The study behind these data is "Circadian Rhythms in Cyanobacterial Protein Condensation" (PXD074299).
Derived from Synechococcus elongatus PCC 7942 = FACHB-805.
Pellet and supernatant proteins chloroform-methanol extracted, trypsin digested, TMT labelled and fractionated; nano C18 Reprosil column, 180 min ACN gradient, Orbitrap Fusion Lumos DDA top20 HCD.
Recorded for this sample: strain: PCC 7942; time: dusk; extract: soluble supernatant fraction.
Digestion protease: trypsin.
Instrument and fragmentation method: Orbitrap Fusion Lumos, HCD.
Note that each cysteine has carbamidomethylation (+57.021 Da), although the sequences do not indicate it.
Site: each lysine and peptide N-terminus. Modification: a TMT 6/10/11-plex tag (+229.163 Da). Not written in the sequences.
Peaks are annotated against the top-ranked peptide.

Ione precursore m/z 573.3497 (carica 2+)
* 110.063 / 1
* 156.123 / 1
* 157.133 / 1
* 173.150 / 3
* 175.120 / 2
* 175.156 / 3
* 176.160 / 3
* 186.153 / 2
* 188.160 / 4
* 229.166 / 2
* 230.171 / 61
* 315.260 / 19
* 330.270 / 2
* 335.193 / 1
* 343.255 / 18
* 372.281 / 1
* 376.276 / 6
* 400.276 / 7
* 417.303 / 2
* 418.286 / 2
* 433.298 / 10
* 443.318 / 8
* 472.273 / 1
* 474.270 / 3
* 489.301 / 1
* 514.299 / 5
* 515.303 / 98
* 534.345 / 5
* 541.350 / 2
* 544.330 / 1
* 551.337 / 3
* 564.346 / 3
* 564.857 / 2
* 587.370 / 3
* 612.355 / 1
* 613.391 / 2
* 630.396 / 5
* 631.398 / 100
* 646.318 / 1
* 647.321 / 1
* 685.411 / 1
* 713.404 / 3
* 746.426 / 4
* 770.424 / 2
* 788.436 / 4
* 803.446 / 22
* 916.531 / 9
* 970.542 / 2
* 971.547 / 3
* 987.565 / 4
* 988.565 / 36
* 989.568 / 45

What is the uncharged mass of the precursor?
It comes to 1144.685 Da, via (m/z − 1.00728) × 2.

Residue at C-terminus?
K (lysine).

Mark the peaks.
376.276 (y1 +K) | 433.298 (y2 +G) | 534.345 (y3 +T) | 631.398 (y4 +P) | 746.426 (y5 +D) | 803.446 (y6 +G) | 343.255 (b1 +I) | 400.276 (b2 +G) | 515.303 (b3 +D) | 612.355 (b4 +P) | 713.404 (b5 +T) | 770.424 (b6 +G) | 613.391 (y4-H2O) | 315.260 (a1) | 372.281 (a2) | 685.411 (a5) | 564.346 (prec-H2O²⁺) | 230.171 (whole tag) | 564.857 (prec-H2O²⁺ M+1)

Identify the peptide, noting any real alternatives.
IGDPTGK 99%

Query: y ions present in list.
y1, y2, y3, y4, y5 and y6.

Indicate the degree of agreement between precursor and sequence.
We calculate m/z 573.3502, so the error is -0.8 ppm.